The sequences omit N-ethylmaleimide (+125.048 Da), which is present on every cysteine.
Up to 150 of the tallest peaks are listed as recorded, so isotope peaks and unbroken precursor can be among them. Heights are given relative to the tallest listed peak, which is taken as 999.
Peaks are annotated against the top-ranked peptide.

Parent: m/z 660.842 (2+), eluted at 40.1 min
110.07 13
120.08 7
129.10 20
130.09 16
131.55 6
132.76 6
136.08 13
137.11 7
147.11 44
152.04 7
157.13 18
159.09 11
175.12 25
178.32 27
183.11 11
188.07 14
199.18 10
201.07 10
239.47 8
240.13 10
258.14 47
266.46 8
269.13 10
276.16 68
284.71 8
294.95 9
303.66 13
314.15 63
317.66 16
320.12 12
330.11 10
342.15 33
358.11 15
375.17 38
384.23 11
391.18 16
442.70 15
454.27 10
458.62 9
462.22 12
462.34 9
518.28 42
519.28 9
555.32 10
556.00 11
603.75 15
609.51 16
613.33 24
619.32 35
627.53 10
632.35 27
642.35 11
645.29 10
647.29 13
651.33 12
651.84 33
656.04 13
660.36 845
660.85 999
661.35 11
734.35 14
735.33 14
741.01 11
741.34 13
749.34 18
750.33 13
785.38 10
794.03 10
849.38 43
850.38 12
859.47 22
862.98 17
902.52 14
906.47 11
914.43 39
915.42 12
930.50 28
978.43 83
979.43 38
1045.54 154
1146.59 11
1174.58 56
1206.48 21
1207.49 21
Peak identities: 147.11 -> y1, 276.16 -> y2, 391.18 -> y3, 462.22 -> y4, 613.33 -> b5, 859.47 -> b7, 930.50 -> b8, 1045.54 -> b9, 1174.58 -> b10, 129.10 -> y1-18, 130.09 -> y1-17, 258.14 -> y2-18, 651.84 -> prec-18^2, 660.85 -> prec^2, 120.08 -> immonium F, 661.35 -> prec^2 iso1
Interpretation: VLREDVFADEK
How sure: 0.99
PTMs: none
Formula: C58H93N15O20
Monoisotopic mass: 1319.6721 Da
Explained intensity: 44%
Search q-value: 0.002
Measured neutral mass: 1319.669 Da
Residues the ladder does not order: V1-D5, V6-F7
Probably mixed in: LCEDDTPM[+15.9949]VR, charge 2, m/z 660.28; its peaks: 175.12 -> y1, 342.15 -> b2, 518.28 -> y4, 619.32 -> y5, 734.35 -> y6, 849.38 -> y7, 1206.48 -> y9

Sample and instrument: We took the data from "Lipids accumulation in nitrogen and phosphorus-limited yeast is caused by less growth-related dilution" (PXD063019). The study's record names Yarrowia lipolytica and Rhodotorula toruloides. Digestion: trypsin. Acquired with HCD fragmentation.